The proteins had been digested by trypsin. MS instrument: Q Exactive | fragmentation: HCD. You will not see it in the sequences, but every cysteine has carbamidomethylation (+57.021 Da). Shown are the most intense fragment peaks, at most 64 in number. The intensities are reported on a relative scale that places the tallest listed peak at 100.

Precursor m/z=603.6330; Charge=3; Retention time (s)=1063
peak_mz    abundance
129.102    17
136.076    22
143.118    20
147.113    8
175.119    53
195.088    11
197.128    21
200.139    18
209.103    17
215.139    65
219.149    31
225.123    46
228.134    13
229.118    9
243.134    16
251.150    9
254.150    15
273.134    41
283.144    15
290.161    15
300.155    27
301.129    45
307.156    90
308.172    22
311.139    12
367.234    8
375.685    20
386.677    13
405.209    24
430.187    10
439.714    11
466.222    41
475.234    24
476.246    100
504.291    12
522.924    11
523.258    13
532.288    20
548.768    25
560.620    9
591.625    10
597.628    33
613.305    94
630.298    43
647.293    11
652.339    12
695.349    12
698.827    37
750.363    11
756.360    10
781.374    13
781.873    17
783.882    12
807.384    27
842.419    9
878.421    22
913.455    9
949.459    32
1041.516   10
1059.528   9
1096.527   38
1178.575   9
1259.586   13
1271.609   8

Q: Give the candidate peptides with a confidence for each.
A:
  ELGIHYFAAGHHATER 0.99

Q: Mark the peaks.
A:
* 175.119 = y1
* 405.209 = y3
* 476.246 = y4
* 613.305 = y5
* 307.156 = y5^2
* 750.363 = y6
* 375.685 = y6^2
* 807.384 = y7
* 878.421 = y8
* 439.714 = y8^2
* 949.459 = y9
* 475.234 = y9^2
* 1096.527 = y10
* 548.768 = y10^2
* 1259.586 = y11
* 630.298 = y11^2
* 698.827 = y12^2
* 783.882 = y14^2
* 522.924 = y14^3
* 560.620 = y15^3
* 243.134 = b2
* 300.155 = b3
* 1059.528 = b10
* 225.123 = b2-18
* 532.288 = b5-18
* 695.349 = b6-18
* 842.419 = b7-18
* 913.455 = b8-18
* 1041.516 = b10-18
* 1178.575 = b11-18
* 215.139 = a2
* 597.628 = prec-18^3
* 195.088 = internal GH
* 209.103 = internal HA
* 251.150 = internal IH
* 273.134 = internal HY-28
* 283.144 = internal YF-28
* 301.129 = internal HY
* 308.172 = internal GIH
* 311.139 = internal YF
* 136.076 = Imm-Y
* 523.258 = y14^3 13C